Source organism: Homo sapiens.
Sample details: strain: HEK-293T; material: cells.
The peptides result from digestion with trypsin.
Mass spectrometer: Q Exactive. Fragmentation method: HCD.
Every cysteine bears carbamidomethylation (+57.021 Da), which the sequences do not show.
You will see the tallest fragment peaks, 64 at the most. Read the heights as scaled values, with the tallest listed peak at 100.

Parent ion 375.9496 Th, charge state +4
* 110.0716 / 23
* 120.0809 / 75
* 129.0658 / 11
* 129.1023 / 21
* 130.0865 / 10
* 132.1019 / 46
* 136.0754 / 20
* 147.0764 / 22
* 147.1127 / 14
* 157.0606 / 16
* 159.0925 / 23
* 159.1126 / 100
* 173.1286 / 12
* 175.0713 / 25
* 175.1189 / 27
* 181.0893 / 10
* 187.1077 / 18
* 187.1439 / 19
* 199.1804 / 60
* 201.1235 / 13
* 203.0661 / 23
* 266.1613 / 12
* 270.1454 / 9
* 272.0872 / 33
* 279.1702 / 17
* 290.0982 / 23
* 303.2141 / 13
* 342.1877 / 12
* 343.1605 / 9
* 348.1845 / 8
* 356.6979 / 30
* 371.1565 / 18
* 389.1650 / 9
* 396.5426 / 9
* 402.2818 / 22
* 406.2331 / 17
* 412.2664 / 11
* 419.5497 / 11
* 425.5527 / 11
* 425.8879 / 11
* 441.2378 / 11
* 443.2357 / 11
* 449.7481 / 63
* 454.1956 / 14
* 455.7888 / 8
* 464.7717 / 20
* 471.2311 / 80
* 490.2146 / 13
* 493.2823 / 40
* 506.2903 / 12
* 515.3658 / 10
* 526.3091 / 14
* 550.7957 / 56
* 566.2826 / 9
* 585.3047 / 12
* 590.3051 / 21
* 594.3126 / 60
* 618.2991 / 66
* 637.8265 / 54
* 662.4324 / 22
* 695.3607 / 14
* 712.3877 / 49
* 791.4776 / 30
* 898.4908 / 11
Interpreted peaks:
449.7481	y7 2+
712.3877	y5
272.0872	b3-H2O
356.6979	y5 2+
175.0713	a2
110.0716	H immonium
203.0661	b2
159.0925	W immonium
290.0982	b3
129.1023	y1-H2O
371.1565	b4-H2O
406.2331	y6 2+
526.3091	y4
147.1127	y1
695.3607	y5-NH3
490.2146	b5
506.2903	y8 2+
412.2664	y3
441.2378	y7-NH3 2+
898.4908	y7
130.0865	y1-NH3
389.1650	b4
566.2826	int. WNHK
348.1845	y5-NH3 2+
Interpretation: SDSVTISVWNHKK
Match probability: 99%
PTMs: none
Calculated mass: 1499.7732 Da
Precursor mass error: -2.6 ppm
Matched intensity: 31%
Taxon: Homo sapiens
Measured neutral mass: 1499.769 Da